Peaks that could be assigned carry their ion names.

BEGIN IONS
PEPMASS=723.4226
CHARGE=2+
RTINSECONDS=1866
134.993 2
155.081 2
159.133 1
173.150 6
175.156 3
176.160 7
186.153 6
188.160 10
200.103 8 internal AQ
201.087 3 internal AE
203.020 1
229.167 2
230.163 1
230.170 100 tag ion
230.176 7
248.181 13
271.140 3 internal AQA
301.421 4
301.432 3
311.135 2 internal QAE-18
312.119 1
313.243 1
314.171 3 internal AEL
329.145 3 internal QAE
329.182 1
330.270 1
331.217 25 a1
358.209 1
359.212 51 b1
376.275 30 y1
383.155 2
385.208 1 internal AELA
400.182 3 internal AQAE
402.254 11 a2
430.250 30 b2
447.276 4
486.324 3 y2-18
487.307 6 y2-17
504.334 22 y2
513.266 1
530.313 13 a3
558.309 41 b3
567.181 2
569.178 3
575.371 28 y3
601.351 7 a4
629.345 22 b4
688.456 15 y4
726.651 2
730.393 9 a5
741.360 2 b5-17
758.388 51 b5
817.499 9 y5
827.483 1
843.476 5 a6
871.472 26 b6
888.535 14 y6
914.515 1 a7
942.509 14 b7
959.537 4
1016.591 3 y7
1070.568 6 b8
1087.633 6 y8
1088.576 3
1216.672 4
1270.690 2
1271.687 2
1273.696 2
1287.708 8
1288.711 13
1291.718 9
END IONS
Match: [TMT6plex]-EAQAELAQK[TMT6plex] [near certain, 99%]
Modifications: a TMT 6/10/11-plex tag on the N-terminus and a TMT 6/10/11-plex tag on K9
Monoisotopic mass: 1444.8291 Da
Protein: NEDD4-binding protein 3 (N4bp3, Q8C7U1)
Location: 379-387
Species: Mus musculus
Neutral mass: 1444.831 Da
Order not fixed by the main ion series: none

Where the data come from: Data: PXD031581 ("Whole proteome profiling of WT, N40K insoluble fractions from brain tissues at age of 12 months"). Material from Mus musculus was analysed. Sample details: run type: fraction series; material: hippocampus; time: 12 months of age; extract: RIPA-insoluble fraction (8 M urea, 2% SDS); tmt mix: wild type and N40K transgenic; fraction: 28. Digestion enzyme: trypsin. Note that the data were acquired on Q Exactive HF with HCD fragmentation.